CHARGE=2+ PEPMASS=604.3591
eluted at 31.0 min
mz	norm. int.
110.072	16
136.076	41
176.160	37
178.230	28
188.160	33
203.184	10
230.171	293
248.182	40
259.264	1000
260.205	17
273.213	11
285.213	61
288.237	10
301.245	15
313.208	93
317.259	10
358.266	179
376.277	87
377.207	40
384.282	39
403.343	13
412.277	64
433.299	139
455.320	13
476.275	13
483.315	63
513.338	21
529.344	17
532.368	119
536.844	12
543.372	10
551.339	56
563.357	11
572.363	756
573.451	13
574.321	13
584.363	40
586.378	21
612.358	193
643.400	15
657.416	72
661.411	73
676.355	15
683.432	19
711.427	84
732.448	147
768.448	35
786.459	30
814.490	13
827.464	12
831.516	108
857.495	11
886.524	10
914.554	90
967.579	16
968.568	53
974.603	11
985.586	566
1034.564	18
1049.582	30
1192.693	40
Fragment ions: 376.277 -> y1, 433.299 -> y2, 532.368 -> y3, 661.411 -> y4, 732.448 -> y5, 831.516 -> y6, 377.207 -> b1, 476.275 -> b2, 676.355 -> b4, 358.266 -> y1-H2O, 643.400 -> y4-H2O, 814.490 -> y6-NH3, 412.277 -> b2-CH4SO, 483.315 -> b3-CH4SO, 612.358 -> b4-CH4SO, 711.427 -> b5-CH4SO, 768.448 -> b6-CH4SO, 572.363 -> precursor-CH4SO^2+, 230.171 -> tag ion
Match: [TMT6plex]-M[Oxidation]VAEVGK[TMT6plex], 0.99
PTMs: a TMT 6/10/11-plex tag on the N-terminus, oxidation on M1 and a TMT 6/10/11-plex tag on K7 | Precursor mass error: -0.9 ppm | Share of listed intensity explained: 48% | Bond coverage: 6 of 6 | Residues the ladder does not order: none

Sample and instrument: The sample was taken from Bacillus subtilis PY79. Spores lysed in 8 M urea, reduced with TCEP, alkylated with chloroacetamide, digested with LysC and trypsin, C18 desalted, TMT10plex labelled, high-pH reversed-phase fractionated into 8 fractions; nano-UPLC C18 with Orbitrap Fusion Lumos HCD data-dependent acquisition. Protease used: trypsin.